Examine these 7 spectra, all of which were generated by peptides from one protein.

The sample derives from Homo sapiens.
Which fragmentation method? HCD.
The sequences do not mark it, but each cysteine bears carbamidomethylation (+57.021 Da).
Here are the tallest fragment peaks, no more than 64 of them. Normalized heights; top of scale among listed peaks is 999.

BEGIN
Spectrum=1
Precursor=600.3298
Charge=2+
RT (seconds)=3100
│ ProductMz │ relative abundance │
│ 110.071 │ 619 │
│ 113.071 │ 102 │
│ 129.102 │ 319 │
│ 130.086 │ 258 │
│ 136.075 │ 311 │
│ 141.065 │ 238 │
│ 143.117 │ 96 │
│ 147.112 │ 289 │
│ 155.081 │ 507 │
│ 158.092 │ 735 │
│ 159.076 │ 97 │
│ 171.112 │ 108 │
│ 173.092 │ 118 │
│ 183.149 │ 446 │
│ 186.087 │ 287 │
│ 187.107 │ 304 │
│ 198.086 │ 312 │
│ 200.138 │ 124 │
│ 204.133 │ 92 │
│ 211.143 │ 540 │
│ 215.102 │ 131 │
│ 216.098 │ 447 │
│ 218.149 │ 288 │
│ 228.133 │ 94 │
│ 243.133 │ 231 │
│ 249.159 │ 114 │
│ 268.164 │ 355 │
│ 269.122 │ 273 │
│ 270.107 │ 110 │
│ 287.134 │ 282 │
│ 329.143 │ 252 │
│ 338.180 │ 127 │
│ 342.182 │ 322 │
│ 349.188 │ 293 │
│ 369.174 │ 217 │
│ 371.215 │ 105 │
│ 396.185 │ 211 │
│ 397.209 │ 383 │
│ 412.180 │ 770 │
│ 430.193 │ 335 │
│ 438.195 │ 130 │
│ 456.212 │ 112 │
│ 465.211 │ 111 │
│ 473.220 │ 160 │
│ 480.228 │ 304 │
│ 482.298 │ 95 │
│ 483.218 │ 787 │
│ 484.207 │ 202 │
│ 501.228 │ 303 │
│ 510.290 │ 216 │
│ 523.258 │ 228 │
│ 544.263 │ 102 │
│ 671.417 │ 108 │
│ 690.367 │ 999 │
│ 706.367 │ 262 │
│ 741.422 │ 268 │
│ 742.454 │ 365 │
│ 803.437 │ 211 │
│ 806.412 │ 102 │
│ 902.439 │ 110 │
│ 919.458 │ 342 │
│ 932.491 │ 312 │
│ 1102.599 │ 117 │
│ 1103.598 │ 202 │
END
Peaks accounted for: y6 at 690.367; b2 at 155.081; b4 at 397.209; b3 at 268.164; internal PLM at 342.182; y1-H2O at 129.102; y8 at 932.491; y4 at 480.228; y3 at 349.188; y1 at 147.112; y2 at 218.149; y1-NH3 at 130.086; b5 at 510.290; internal PLMM at 473.220; y2-H2O at 200.138; y10 at 1102.599; internal PLMMA at 544.263; a5 at 482.298
Top hit: PGLELPLMMAK
Assignment confidence: 0.99

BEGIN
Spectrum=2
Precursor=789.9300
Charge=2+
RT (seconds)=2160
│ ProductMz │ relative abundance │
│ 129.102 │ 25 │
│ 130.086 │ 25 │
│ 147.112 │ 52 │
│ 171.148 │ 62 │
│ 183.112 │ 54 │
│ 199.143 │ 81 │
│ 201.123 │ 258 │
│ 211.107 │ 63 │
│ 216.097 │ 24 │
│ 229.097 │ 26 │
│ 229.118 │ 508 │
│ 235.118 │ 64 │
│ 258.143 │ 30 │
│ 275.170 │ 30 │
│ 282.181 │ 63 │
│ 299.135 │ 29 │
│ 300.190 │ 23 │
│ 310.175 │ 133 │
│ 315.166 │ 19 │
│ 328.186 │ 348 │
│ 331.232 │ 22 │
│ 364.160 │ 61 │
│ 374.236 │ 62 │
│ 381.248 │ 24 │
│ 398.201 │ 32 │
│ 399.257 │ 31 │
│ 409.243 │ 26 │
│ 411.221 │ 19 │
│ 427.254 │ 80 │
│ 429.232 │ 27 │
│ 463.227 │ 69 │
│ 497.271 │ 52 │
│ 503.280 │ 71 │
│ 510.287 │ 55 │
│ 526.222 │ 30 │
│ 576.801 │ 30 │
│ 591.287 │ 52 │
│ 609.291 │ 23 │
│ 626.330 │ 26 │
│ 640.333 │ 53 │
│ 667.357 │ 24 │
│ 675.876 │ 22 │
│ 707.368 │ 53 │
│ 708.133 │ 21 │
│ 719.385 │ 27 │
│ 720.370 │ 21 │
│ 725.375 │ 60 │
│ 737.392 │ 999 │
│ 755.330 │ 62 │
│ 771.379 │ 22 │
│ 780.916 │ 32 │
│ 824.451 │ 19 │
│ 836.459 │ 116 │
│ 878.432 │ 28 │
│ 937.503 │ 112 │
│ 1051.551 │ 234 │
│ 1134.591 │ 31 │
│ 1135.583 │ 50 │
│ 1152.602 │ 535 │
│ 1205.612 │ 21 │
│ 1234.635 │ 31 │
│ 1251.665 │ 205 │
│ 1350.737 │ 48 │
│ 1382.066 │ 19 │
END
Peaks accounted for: y6 at 737.392; y10 at 1152.602; b2 at 229.118; b3 at 328.186; a2 at 201.123; y9 at 1051.551; y11 at 1251.665; b3-H2O at 310.175; y7 at 836.459; y8 at 937.503; internal VV at 199.143; b4 at 427.254; y4 at 503.280; internal VPHE at 463.227; internal PH at 235.118; b2-H2O at 211.107; y3 at 374.236; internal VV-CO at 171.148; internal PHE at 364.160; b7-H2O at 725.375; b5-H2O at 510.287; y5 at 640.333; internal PHEVQ at 591.287; y1 at 147.112; y12 at 1350.737; precursor-H2O++ at 780.916; y11-NH3 at 1234.635; a4 at 399.257; y10-H2O at 1134.591; y2-NH3 at 258.143; y10++ at 576.801; y2 at 275.170; y6-H2O at 719.385; y11++ at 626.330; b4-H2O at 409.243; y1-H2O at 129.102; y1-NH3 at 130.086; internal TN at 216.097; y12-NH3++ at 667.357; a3 at 300.190; y12++ at 675.876; y6-NH3 at 720.370; b11 at 1205.612; internal VTN at 315.166; b8-H2O at 824.451
Top hit: EVVVTNTVPHEVQK
Assignment confidence: 0.99

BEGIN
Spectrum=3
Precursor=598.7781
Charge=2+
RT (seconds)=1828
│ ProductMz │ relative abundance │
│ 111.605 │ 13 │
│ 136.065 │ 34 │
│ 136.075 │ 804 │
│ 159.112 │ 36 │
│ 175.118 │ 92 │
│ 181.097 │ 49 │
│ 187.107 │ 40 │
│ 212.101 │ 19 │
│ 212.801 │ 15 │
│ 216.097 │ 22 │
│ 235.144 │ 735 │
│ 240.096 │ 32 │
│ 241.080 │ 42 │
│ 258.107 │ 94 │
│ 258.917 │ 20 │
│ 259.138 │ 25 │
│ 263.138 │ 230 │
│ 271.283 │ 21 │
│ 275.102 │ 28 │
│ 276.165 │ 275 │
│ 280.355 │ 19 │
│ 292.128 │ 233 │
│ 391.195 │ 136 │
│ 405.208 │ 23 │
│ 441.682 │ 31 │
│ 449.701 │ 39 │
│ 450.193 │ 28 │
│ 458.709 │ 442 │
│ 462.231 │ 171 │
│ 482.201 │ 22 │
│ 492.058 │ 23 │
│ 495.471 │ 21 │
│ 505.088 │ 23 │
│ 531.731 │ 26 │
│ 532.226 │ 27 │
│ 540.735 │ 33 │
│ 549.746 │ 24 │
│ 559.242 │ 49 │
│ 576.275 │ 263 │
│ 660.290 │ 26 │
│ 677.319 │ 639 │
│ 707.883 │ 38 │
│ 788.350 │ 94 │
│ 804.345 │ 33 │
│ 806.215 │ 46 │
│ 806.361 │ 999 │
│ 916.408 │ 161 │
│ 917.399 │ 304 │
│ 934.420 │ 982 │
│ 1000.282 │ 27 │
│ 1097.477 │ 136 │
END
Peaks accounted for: y7 at 806.361; y8 at 934.420; Y immonium at 136.075; a2 at 235.144; y6 at 677.319; y8-H2O++ at 458.709; y8-NH3 at 917.399; y2 at 276.165; y5 at 576.275; internal YQ at 292.128; b2 at 263.138; y4 at 462.231; y8-H2O at 916.408; y9 at 1097.477; b3 at 391.195; internal QE at 258.107; y7-H2O at 788.350; y1 at 175.118; y5-NH3 at 559.242; y9-NH3++ at 540.735; internal QE-H2O at 240.096; y6-NH3 at 660.290; y2-NH3 at 259.138; y3 at 405.208; internal TN at 216.097
Top hit: VYQETNGETR
Assignment confidence: 0.99

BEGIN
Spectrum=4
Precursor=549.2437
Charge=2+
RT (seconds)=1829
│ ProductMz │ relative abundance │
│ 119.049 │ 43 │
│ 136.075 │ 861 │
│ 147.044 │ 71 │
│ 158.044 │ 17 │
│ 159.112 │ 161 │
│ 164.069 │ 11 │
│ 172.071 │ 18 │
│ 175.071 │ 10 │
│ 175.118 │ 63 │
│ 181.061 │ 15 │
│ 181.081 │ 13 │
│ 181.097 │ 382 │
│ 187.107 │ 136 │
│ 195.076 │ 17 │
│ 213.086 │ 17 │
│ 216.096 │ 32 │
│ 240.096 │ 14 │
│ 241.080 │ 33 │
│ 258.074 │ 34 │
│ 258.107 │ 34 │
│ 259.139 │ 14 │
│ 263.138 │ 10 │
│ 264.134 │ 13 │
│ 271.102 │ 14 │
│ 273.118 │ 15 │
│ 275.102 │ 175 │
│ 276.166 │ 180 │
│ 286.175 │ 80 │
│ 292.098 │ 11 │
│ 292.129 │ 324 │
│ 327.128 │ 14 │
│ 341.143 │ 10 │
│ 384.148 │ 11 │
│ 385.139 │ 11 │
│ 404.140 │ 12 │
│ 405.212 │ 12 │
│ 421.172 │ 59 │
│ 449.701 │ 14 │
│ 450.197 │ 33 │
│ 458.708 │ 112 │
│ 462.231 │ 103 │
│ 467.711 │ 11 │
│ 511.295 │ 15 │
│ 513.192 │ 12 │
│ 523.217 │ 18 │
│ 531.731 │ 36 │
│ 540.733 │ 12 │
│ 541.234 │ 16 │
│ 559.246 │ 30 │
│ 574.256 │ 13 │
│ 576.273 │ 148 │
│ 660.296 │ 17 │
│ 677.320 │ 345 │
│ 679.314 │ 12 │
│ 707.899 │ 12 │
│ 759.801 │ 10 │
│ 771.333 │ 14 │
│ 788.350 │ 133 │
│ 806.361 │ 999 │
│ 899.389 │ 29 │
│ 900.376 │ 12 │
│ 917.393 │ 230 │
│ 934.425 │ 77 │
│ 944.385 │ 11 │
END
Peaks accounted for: y7 at 806.361; Y immonium at 136.075; y6 at 677.320; b2 at 292.129; y8-NH3 at 917.393; y2 at 276.166; b2-NH3 at 275.102; y5 at 576.273; y7-H2O at 788.350; y8-H2O++ at 458.708; y4 at 462.231; y8 at 934.425; y1 at 175.118; b3 at 421.172; internal QE at 258.107; internal TN at 216.096; y5-NH3 at 559.246; internal NG at 172.071; y6-NH3 at 660.296; internal TNG at 273.118; y2-NH3 at 259.139; internal QE-H2O at 240.096; a2 at 264.134; b3-NH3 at 404.140; precursor-NH3++ at 540.733; y3 at 405.212; y8++ at 467.711
Top hit: YQETNGETR
Assignment confidence: 0.99

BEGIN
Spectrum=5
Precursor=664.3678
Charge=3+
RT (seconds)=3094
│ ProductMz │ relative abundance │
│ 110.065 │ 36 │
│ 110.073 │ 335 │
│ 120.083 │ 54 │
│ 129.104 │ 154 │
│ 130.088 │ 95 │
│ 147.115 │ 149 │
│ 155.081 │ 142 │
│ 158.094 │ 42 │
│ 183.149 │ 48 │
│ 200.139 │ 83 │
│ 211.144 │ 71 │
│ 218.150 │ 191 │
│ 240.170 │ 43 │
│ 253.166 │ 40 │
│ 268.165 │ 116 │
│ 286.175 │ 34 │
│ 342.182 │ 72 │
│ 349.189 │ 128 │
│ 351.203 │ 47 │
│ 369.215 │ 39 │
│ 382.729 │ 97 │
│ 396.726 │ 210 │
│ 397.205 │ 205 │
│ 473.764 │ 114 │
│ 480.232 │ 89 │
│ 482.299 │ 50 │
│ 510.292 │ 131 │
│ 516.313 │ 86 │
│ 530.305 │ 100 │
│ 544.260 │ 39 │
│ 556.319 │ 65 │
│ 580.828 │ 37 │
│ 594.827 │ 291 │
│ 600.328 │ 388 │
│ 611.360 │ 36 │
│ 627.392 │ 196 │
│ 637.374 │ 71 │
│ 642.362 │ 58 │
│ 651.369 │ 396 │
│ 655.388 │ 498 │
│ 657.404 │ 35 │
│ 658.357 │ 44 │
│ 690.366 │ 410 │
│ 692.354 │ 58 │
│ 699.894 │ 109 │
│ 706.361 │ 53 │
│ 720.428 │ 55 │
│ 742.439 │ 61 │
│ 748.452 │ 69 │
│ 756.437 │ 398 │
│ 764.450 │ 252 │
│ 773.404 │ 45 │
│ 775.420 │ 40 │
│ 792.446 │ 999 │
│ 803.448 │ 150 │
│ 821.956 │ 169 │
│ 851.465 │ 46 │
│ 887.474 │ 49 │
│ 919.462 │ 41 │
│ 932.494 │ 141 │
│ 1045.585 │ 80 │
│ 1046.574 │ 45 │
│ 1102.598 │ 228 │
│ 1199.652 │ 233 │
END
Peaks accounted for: b7 at 792.446; b6 at 655.388; y6 at 690.366; b14++ at 756.437; b12++ at 651.369; y11++ at 600.328; H immonium at 110.073; b11++ at 594.827; y11 at 1199.652; y10 at 1102.598; b7++ at 396.726; y2 at 218.150; b15++ at 821.956; y1-H2O at 129.104; y7 at 803.448; y1 at 147.115; internal PG at 155.081; y8 at 932.494; internal PGLEL at 510.292; y3 at 349.189; internal PGL at 268.165; b9++ at 473.764; b13++ at 699.894; b10++ at 530.305; y1-NH3 at 130.088; y4 at 480.232; y2-H2O at 200.139; y9 at 1045.585; b6-H2O at 637.374; internal LP at 211.144; b5 at 556.319; b12-H2O++ at 642.362; b16++ at 887.474; internal LP-CO at 183.149; precursor-H2O+++ at 658.357; b7-NH3 at 775.420
Top hit: [+42.0106]-VKNATVHPGLELPLMMAK
Assignment confidence: 0.99

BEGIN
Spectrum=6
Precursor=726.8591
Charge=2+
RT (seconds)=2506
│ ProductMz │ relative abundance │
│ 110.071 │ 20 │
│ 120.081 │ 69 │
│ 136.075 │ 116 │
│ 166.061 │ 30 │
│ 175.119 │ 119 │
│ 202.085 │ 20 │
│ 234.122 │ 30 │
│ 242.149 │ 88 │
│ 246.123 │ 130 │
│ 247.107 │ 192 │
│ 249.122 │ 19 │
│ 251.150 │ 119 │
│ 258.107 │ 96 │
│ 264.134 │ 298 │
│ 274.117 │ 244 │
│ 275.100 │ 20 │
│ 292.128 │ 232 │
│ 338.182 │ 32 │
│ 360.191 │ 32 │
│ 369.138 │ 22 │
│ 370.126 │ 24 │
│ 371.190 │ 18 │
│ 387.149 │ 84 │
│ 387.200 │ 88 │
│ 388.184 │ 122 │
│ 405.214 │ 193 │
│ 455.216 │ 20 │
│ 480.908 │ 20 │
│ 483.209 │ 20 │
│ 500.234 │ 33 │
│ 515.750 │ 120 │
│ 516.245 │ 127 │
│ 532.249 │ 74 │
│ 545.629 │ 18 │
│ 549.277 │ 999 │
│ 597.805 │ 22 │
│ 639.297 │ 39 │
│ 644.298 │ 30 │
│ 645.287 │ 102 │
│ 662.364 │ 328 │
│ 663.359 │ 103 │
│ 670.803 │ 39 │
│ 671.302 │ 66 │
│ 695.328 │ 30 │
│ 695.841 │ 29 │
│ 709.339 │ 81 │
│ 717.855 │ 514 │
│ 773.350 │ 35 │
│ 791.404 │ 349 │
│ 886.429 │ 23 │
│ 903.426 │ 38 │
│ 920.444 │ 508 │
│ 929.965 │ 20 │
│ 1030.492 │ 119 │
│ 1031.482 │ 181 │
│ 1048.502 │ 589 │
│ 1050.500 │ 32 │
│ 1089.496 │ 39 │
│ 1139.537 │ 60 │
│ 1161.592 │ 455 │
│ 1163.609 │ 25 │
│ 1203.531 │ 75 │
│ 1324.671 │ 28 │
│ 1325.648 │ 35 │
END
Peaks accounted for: y4 at 549.277; y8 at 1048.502; precursor-H2O++ at 717.855; y7 at 920.444; y9 at 1161.592; y6 at 791.404; y5 at 662.364; a2 at 264.134; b2-H2O at 274.117; b2 at 292.128; b3 at 405.214; y8-NH3 at 1031.482; b4-NH3 at 516.245; b3-NH3 at 388.184; y8-H2O++ at 515.750; y1 at 175.119; y8-H2O at 1030.492; Y immonium at 136.075; b5-NH3 at 645.287; internal QE at 258.107; b3-H2O at 387.200; internal IQ at 242.149; internal QEE at 387.149; y4-NH3 at 532.249; y7-NH3 at 903.426; b6-H2O at 773.350; internal IQEE at 500.234; y2 at 338.182; b5-H2O at 644.298; y10 at 1324.671; b7-H2O at 886.429; internal QEE-H2O at 369.138; b2-NH3 at 275.100; internal IQE at 371.190
Top hit: QYIQEEIPNYR
Assignment confidence: 0.99

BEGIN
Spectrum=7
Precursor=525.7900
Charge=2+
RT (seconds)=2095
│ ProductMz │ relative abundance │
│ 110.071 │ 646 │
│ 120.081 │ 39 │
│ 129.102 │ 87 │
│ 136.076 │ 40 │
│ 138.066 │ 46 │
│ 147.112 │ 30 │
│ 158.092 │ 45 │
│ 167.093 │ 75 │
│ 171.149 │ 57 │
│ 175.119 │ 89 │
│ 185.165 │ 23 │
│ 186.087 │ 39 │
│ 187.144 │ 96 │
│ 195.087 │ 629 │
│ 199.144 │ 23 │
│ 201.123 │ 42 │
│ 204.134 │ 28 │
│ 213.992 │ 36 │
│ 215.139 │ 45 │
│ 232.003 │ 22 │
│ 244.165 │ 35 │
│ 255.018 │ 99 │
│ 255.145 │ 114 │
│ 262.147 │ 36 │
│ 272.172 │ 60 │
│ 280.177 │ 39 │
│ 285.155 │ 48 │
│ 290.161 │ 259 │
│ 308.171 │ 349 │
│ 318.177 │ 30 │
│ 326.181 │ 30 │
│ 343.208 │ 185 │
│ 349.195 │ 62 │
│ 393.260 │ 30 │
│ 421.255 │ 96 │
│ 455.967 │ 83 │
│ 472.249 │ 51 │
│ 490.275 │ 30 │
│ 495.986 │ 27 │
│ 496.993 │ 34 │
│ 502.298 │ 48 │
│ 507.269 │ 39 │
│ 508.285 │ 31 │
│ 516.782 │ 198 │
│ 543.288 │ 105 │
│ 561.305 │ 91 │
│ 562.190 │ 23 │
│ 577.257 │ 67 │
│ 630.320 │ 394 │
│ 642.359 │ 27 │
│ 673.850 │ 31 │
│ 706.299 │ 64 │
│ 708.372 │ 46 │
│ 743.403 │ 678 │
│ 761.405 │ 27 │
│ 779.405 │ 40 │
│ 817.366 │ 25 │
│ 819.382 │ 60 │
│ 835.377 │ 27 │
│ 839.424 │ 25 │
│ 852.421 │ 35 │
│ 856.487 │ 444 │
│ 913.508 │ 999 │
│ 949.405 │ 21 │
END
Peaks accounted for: y9 at 913.508; y7 at 743.403; H immonium at 110.071; b2 at 195.087; y8 at 856.487; y6 at 630.320; b3 at 308.171; precursor-H2O++ at 516.782; y3 at 343.208; y2-NH3 at 255.145; y5 at 543.288; b4 at 421.255; y1 at 175.119; a2 at 167.093; y2 at 272.172; y4 at 472.249; b7 at 708.372; y1-NH3 at 158.092; internal LS at 201.123; b8 at 779.405; a3 at 280.177; b5 at 508.285; y3-NH3 at 326.181; a4 at 393.260; b5-H2O at 490.275
Top hit: HGILSAEAPR
Assignment confidence: 0.99

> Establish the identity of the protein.
Phosphoribosyl pyrophosphate synthase-associated protein 1 (PRPSAP1, Q14558).

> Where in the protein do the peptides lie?
VYQETNGETR (39-48), YQETNGETR (40-48), QYIQEEIPNYR (159-169), VKNATVHPGLELPLMMAK (219-236), PGLELPLMMAK (226-236), HGILSAEAPR (286-295), EVVVTNTVPHEVQK (304-317).

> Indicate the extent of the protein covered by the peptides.
That is 63 of 356 residues, so 18%.